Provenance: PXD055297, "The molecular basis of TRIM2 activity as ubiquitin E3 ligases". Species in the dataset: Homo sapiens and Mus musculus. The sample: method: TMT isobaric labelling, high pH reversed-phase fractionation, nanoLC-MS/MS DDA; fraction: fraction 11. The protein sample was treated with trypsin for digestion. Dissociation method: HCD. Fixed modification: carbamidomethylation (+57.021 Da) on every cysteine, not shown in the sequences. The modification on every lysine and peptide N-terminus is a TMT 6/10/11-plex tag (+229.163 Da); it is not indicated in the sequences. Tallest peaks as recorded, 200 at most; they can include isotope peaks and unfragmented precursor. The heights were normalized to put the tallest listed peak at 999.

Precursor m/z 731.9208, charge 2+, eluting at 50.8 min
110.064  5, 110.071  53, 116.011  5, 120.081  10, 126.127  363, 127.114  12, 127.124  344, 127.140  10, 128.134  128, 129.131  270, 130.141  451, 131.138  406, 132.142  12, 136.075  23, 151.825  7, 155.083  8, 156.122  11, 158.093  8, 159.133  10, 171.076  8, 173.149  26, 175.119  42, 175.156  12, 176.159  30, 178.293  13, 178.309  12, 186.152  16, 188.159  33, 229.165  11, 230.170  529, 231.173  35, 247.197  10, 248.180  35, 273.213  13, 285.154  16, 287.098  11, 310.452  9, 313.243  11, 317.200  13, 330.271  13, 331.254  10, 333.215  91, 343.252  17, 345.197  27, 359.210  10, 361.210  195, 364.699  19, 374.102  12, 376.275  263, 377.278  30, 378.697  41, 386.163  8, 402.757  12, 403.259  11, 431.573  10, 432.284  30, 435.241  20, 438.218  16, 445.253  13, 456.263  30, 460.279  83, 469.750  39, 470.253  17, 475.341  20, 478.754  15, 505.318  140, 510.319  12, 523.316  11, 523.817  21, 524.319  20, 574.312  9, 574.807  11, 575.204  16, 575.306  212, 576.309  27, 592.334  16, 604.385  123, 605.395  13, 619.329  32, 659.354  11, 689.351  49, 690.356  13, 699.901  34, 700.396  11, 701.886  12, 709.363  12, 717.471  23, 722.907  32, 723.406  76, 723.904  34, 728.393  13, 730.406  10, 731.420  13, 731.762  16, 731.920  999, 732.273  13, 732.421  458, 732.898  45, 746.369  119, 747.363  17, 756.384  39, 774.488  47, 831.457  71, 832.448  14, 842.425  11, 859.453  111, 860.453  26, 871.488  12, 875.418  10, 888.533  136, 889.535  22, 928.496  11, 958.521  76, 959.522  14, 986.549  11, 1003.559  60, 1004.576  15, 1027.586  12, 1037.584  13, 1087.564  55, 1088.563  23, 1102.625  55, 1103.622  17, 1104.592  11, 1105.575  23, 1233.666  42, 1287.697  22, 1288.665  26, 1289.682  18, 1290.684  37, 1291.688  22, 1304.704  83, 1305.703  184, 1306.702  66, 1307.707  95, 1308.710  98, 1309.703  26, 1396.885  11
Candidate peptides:
1) MVDNGIVEK [very high, 99%]
Modifications: only the fixed ones; Chemical formula: C58[13C]8H113N13[15N]2O19S; Mass error: +0.2 ppm; Bond coverage: 8 of 8; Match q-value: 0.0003
Peak annotations:
m/z 126.127: reporter ion
m/z 127.124: reporter ion
m/z 127.140: reporter ion
m/z 128.134: reporter ion
m/z 129.131: reporter ion
m/z 130.141: reporter ion
m/z 131.138: reporter ion
m/z 132.142: reporter ion isotope
m/z 230.170: tag ion
m/z 231.173: tag ion isotope
m/z 285.154: internal NGI
m/z 287.098: internal DNG
m/z 333.215: a1
m/z 361.210: b1
m/z 376.275: y1
m/z 377.278: y1 isotope
m/z 432.284: a2
m/z 460.279: b2
m/z 505.318: y2
m/z 575.306: b3
m/z 576.309: b3 isotope
m/z 604.385: y3
m/z 689.351: b4
m/z 690.356: b4 isotope
m/z 717.471: y4
m/z 722.907: precursor-H2O 2+
m/z 723.406: precursor-NH3 2+
m/z 723.904: precursor-NH3 2+ isotope
m/z 731.920: precursor 2+
m/z 732.421: precursor 2+ isotope
m/z 746.369: b5
m/z 774.488: y5
m/z 831.457: a6
m/z 842.425: b6-NH3
m/z 859.453: b6
m/z 860.453: b6 isotope
m/z 888.533: y6
m/z 889.535: y6 isotope
m/z 958.521: b7
m/z 959.522: b7 isotope
m/z 1003.559: y7
m/z 1087.564: b8
m/z 1088.563: b8 isotope
m/z 1102.625: y8
m/z 1103.622: y8 isotope